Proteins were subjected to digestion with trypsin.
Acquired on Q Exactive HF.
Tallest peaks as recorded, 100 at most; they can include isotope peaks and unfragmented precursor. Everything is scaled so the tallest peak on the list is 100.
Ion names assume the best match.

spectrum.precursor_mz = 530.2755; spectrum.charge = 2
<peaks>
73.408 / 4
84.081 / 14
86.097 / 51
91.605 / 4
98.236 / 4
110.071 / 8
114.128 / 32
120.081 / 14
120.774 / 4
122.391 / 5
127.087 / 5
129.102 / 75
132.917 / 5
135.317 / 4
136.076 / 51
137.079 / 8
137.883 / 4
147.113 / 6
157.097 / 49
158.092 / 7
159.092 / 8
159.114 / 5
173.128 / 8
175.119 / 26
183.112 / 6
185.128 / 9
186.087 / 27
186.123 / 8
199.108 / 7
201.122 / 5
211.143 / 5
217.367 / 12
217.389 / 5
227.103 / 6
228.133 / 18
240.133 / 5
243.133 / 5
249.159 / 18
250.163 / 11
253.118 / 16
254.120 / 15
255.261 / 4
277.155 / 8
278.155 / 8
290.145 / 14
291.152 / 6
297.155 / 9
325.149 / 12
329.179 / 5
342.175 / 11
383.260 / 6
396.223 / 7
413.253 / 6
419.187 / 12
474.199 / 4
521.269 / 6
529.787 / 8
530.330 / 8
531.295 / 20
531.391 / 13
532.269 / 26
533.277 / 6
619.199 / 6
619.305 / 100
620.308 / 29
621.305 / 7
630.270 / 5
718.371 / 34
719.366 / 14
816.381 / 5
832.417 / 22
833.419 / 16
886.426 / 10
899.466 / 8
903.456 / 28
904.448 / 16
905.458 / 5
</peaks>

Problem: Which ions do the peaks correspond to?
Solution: 86.097 (L/I immonium), 129.102 (a2), 157.097 (b2), 158.092 (y1-NH3), 173.128 (internal-SI-CO), 175.119 (y1), 183.112 (internal-SI-H2O), 186.087 (internal-AN), 201.122 (internal-SI), 228.133 (b3), 243.133 (internal-IE), 290.145 (y2), 291.152 (y2 iso1), 325.149 (b4-NH3), 342.175 (b4), 419.187 (y3), 521.269 (p-H2O 2+), 532.269 (y4), 533.277 (y4 iso1), 619.305 (y5), 620.308 (y5 iso1), 621.305 (y5 iso2), 718.371 (y6), 719.366 (y6 iso1), 832.417 (y7), 833.419 (y7 iso1), 886.426 (y8-NH3), 903.456 (y8), 904.448 (y8 iso1), 905.458 (y8 iso2)

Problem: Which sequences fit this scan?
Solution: GVANVSIEDR (prob. 0.99)

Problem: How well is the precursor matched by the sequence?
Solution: Against the calculated m/z of 530.2751, the error is +0.8 ppm.